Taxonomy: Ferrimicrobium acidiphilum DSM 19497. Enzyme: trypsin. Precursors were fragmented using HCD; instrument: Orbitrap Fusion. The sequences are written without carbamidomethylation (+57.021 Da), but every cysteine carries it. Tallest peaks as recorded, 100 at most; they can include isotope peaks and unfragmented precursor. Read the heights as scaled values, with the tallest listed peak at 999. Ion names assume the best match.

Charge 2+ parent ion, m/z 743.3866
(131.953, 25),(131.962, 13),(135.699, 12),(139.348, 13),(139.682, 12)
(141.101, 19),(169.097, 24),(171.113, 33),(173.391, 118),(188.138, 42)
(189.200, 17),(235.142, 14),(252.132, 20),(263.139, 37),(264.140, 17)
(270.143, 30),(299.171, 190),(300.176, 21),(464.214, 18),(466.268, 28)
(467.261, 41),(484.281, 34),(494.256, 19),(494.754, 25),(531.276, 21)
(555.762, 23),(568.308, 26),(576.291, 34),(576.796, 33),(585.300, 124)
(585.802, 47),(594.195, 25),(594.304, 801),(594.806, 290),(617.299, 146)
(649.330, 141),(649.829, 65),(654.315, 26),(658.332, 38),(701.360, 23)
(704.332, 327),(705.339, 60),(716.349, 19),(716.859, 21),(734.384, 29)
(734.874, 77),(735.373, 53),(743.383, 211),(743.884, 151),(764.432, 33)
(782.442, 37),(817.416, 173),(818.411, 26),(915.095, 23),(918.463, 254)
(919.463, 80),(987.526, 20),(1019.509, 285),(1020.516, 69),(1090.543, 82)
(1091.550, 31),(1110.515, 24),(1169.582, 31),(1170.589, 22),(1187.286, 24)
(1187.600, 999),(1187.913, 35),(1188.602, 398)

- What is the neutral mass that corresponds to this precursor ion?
  First m/z − 1.00728, then × 2: 1484.759 Da.

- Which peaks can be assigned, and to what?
  617.30  y6+
704.33  y7+ +S
817.42  y8+ +L
918.46  y9+ +T
1019.51  y10+ +T
1090.54  y11+ +A
1187.60  y12+ +P
594.30  y12++
658.33  y13++ +Q
171.11  b2+ +LG
299.17  b3+ +Q
467.26  b5+ +PA
568.31  b6+ +T
782.44  b8+ +TL
1169.58  y12-H2O+
585.30  y12-H2O++
649.33  y13-H2O++
764.43  b8-H2O+
734.38  precursor-H2O++
734.87  precursor-NH3++
743.38  precursor++
141.10  internal PA-CO
169.10  internal PA
252.13  internal PAT-H2O
270.14  internal PAT
300.18  b3+ M+1
585.80  y12-H2O++ M+1
594.81  y12++ M+1
649.83  y13-H2O++ M+1
705.34  y7+ M+1
735.37  precursor-NH3++ M+1
743.88  precursor++ M+1
919.46  y9+ M+1
1020.52  y10+ M+1
1091.55  y11+ M+1
1170.59  y12-H2O+ M+1
1188.60  y12+ M+1

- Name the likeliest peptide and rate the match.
  LGQPATTLSGGEAQR
Match probability: 99%

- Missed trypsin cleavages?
  There are none.